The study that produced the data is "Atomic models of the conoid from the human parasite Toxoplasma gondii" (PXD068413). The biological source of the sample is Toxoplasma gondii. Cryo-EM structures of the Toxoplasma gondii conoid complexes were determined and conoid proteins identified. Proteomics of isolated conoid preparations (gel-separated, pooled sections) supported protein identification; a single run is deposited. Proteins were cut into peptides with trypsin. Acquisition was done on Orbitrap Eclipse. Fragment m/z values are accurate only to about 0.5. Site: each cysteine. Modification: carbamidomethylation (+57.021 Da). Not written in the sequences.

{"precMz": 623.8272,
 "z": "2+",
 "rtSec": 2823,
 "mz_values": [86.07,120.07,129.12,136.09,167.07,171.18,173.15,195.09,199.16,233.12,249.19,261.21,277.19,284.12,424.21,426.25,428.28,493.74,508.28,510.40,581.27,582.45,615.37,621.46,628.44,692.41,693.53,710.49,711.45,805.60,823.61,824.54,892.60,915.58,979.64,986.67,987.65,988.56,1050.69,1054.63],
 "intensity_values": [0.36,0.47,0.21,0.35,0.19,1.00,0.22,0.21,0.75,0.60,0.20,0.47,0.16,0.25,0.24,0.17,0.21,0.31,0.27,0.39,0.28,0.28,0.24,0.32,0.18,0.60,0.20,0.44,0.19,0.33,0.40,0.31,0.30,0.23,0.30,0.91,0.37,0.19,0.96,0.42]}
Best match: LFYLEAPEHK, 99%
Mods: none
Cleavages seen: 6 of 9
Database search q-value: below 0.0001
Taxon: Toxoplasma gondii
Measured neutral mass: 1245.640 Da
Residues the ladder does not order: L1-F2, P7-E8, H9-K10
Peak identities: Imm-F (120.07); y1-H2O (129.12); Imm-Y (136.09); a2 (233.12); b2 (261.21); y2 (284.12); b3 (424.21); y8++ (493.74); y4 (510.40); y5 (581.27); y6 (710.49); y6 iso1 (711.45); y7 (823.61); y8 (986.67); y8 iso1 (987.65)